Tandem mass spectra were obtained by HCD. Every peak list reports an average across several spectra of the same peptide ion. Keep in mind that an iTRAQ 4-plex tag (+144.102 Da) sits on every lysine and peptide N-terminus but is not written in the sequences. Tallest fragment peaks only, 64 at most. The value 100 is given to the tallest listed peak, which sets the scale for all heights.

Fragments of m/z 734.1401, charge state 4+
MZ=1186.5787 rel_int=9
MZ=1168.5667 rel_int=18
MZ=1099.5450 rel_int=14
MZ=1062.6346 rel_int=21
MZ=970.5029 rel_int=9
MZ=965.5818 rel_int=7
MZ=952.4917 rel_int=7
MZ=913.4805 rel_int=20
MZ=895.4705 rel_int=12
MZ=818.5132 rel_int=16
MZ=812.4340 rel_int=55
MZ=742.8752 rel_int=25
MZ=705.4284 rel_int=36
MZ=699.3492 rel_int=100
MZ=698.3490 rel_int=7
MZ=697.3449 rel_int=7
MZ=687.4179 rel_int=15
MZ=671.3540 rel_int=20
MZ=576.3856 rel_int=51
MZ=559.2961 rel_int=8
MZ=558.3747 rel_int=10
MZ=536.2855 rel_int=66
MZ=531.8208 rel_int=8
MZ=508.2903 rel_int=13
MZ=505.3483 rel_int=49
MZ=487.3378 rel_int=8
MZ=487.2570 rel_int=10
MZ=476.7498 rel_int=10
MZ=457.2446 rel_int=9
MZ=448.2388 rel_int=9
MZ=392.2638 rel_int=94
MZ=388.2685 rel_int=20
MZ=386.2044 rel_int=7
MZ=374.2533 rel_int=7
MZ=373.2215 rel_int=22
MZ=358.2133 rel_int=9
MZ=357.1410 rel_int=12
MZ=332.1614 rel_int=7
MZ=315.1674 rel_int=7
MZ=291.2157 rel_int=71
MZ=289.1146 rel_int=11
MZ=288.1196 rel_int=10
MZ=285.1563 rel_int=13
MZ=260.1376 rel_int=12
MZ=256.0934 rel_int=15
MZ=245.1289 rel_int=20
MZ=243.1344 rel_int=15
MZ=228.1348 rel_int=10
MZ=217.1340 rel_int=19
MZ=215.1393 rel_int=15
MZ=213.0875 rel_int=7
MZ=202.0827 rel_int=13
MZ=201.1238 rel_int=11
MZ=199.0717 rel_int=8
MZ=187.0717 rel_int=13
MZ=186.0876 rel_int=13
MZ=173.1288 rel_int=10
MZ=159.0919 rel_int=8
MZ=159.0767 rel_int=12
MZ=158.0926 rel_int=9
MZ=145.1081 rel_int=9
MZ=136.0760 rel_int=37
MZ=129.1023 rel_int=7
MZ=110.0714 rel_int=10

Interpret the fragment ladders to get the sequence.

Neutral mass 2932.531 Da (precursor m/z 734.1401, 4+).

Here is the y series, read from the C-terminus and starting from water plus a proton (19.018):
y1 291.2157: +272.1979 = K(+144.10)
y2 392.2638: +101.0481 = T
y3 505.3483: +113.0845 = L/I
y4 576.3856: +71.0373 = A
y5 705.4284: +129.0428 = E
y6 818.5132: +113.0848 = L/I
y7 965.5818: +147.0686 = F
y8 1062.6346: +97.0528 = P
From the last y ion up to MH+: 1870.90 = a gap, not read here

b ladder as read from the N-terminus, with a proton (1.007) as the base:
b1 260.1376: +259.1303 = D with the terminal +144.10
b2 373.2215: +113.0839 = L/I
b3 536.2855: +163.0640 = Y
b4 699.3492: +163.0637 = Y
b5 812.4340: +113.0848 = L/I
b6 913.4805: +101.0465 = T
b7 970.5029: +57.0224 = G
b8 1099.5450: +129.0421 = E
b9 1186.5787: +87.0337 = S

From b 1186.5787, y 1062.6346 and the neutral mass: 685.33 = a gap, not read here

Sequence with mass gaps: DLYYLTGES[gap 685.33]PFLEALTK. L = Leu or Ile.

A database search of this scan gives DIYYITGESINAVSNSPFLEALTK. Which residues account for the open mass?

- INAVSNS: calculated 685.340, observed 685.33
Total: 2932.531 Da calculated, 2932.531 Da from the precursor.

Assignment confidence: very strong
Ion assignments:
ion	m/z
imm. Y	136.0760
whole tag	145.1081
int. NA-CO	158.0926
int. TG	159.0767
int. SI-CO	173.1288
int. NA	186.0876
int. GE	187.0717
int. SI	201.1238
int. SN	202.0827
int. IT	215.1393
int. PF-CO	217.1340
int. IN	228.1348
int. LE	243.1344
int. PF	245.1289
b_1	260.1376
int. NAV	285.1563
int. TGE	288.1196
int. SNS	289.1146
y_1	291.2157
int. SIN	315.1674
int. SPF	332.1614
int. PFL	358.2133
b_2	373.2215
y_2-H2O	374.2533
int. SINA	386.2044
y_2	392.2638
int. PFLE	487.2570
y_3-H2O	487.3378
y_3	505.3483
a_3	508.2903
y_8^2	531.8208
b_3	536.2855
y_4-H2O	558.3747
y_4	576.3856
a_4	671.3540
y_5-H2O	687.4179
b_4	699.3492
y_5	705.4284
b_5	812.4340
y_6	818.5132
b_6-H2O	895.4705
b_6	913.4805
b_7-H2O	952.4917
y_7	965.5818
b_7	970.5029
y_8	1062.6346
b_8	1099.5450
b_9-H2O	1168.5667
b_9	1186.5787